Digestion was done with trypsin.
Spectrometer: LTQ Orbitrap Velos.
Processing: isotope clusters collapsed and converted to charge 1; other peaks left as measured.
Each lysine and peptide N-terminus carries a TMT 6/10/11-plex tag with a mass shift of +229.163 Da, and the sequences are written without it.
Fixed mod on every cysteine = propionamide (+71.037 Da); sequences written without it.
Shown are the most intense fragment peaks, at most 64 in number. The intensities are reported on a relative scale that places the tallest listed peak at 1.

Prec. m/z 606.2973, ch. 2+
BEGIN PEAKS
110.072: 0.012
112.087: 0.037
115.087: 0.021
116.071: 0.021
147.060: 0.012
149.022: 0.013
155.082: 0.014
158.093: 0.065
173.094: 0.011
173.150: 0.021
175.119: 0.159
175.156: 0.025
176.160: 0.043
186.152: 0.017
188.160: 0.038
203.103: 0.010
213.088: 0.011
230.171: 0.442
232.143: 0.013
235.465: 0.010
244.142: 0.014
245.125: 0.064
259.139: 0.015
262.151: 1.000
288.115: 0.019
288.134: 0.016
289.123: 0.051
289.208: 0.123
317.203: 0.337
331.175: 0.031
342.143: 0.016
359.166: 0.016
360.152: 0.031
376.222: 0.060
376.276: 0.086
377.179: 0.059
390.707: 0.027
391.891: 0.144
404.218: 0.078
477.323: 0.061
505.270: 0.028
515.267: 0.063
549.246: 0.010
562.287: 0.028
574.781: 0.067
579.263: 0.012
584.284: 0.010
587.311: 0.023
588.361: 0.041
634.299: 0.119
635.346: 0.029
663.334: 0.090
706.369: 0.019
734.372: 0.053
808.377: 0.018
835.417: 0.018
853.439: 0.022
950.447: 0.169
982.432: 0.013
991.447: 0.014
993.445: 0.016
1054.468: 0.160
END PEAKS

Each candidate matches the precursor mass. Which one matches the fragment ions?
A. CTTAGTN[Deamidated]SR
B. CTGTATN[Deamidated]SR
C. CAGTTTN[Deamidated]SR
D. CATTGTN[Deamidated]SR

Candidate B: CTGTATN[Deamidated]SR.

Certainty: very strong
Fragment assignments:
y1+ +R	175.119
y2+ +S	262.151
y3+ +N[Deamidated]	377.179
y8+	808.377
b1+ +C	404.218
b2+ +T	505.270
b3+ +G	562.287
b4+ +T	663.334
b5+ +A	734.372
b6+ +T	835.417
b7+ +N[Deamidated]	950.447
y1-NH3+	158.093
y2-H2O+	244.142
y2-NH3+	245.125
y3-H2O+	359.166
y3-NH3+	360.152
a1+	376.222
internal-TA-H2O	155.082
internal-TA	173.094
immonium R-NH3	112.087
whole tag	230.171